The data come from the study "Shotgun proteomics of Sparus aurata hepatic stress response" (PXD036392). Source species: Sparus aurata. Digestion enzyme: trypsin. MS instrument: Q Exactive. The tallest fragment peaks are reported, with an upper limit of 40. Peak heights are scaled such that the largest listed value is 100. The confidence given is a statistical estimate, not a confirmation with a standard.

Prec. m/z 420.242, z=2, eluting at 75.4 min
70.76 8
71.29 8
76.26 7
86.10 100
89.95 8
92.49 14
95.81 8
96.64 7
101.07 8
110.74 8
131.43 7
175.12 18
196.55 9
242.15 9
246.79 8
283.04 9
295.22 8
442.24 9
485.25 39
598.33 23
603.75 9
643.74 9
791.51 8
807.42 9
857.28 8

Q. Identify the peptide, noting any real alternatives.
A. AGLIFYR (confidence 0.85)

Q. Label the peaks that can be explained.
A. y(1) +R at 175.12, y(3) +FY at 485.25, y(4) +I at 598.33, b(3) +AGL at 242.15, a(2) at 101.07, Imm-L/I at 86.10